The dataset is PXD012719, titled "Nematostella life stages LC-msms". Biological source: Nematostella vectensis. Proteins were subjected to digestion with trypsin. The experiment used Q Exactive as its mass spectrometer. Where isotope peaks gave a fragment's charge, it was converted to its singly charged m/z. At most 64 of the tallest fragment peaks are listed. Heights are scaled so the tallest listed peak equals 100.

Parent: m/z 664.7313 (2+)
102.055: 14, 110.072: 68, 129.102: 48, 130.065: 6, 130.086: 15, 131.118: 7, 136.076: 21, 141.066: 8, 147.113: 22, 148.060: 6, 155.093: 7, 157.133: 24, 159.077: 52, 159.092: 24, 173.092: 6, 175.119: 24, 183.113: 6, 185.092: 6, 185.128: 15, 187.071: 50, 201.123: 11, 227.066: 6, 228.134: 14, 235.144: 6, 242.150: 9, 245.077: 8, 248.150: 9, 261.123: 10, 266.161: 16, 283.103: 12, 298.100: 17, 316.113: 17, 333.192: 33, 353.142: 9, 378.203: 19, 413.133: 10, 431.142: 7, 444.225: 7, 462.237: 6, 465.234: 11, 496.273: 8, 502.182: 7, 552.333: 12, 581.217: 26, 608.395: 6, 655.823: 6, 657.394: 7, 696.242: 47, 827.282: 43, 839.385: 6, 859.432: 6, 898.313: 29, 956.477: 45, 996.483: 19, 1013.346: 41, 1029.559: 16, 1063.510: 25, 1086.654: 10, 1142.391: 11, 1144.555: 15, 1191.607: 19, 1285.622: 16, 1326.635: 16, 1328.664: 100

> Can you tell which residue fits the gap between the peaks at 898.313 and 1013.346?
Observed difference: 115.033. Matching residue: aspartate (D). Residue mass: 115.027.

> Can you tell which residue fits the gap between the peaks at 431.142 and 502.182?
The peaks are 71.040 apart, matching alanine (A) with residue mass 71.037.

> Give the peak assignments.
y1 = 175.119 | y4 = 581.217 | y5 = 696.242 | y6 = 827.282 | y7 = 898.313 | y8 = 1013.346 | y9 = 1142.391 | b2 = 187.071 | b3 = 316.113 | b4 = 431.142 | b5 = 502.182 | b3-H2O = 298.100 | b4-H2O = 413.133 | a2 = 159.077 | imm(E) = 102.055

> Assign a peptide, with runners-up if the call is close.
DAEDAMDC(+57.02)MDR
Reliability: 99%

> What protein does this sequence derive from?
RRM domain-containing protein (NEMVEDRAFT_v1g108573, A7S877), residues 69 to 79.

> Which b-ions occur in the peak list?
b2, b3, b4 and b5.

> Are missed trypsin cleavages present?
No.

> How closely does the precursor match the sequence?
That is an error of +0.1 ppm, since the calculated m/z is 664.7312.